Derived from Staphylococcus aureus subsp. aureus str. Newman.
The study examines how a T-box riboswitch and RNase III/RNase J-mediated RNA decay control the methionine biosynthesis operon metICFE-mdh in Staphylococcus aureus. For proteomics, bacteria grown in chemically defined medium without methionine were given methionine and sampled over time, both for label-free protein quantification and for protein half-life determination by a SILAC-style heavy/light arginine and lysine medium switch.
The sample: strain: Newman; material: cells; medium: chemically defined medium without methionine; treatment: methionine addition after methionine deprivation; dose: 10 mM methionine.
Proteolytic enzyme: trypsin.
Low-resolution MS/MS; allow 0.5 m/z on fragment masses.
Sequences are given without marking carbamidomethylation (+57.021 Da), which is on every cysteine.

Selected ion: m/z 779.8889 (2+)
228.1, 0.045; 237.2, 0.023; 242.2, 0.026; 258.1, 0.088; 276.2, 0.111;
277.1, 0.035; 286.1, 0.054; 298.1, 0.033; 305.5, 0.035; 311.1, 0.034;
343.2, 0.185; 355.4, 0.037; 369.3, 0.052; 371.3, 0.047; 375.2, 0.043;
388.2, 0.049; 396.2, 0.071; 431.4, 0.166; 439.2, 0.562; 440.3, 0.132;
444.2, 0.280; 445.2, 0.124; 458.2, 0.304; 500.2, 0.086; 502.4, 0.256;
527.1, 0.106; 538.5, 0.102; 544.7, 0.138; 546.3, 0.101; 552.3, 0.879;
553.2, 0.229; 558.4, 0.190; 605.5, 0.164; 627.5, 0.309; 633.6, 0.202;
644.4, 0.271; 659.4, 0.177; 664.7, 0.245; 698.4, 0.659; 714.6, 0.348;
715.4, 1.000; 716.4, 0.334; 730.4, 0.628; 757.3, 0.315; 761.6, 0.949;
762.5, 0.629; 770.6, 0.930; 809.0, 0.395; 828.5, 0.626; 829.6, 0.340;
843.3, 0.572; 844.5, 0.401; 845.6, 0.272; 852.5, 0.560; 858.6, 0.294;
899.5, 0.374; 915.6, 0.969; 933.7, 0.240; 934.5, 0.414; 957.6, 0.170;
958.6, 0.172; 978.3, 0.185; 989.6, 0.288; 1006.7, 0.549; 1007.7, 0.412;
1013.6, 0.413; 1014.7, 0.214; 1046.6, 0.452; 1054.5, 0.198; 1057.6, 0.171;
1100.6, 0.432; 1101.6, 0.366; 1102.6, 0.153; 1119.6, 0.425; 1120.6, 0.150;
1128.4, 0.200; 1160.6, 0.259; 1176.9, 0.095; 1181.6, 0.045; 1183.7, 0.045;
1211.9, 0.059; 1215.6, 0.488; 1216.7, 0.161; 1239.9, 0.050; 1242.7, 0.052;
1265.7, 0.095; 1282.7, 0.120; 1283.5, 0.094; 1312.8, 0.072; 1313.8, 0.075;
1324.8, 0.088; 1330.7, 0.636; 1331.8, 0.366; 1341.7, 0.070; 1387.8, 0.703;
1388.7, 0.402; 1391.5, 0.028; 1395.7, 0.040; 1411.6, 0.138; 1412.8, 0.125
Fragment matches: y9+ 915.6, y7+ 698.4, y10+ 1046.6, y13+ 1388.7, y9++ 458.2, y8+ 858.6, b6+ 644.4, y11+ 1160.6, y5+ 502.4, b11+ 1128.4, b9+ 958.6, b10+ 1057.6, y4+ 431.4, a3+ 258.1, a13+ 1313.8, b13+ 1341.7, b3+ 286.1, b12+ 1242.7, a4+ 371.3, b14-NH3+ 1395.7
Assignment: GIDLNMGCPVANVAK, 0.99
Modified residues: only the fixed ones | Calculated monoisotopic mass: 1557.7643 Da | Precursor error: -0.7 ppm | Bond coverage: 12 of 14 | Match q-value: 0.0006 | Protein: Probable tRNA-dihydrouridine synthase (dus, P67716) | Species: Staphylococcus aureus | Measured neutral mass: 1557.763 Da | Order taken from the database: G1-I2, A14-K15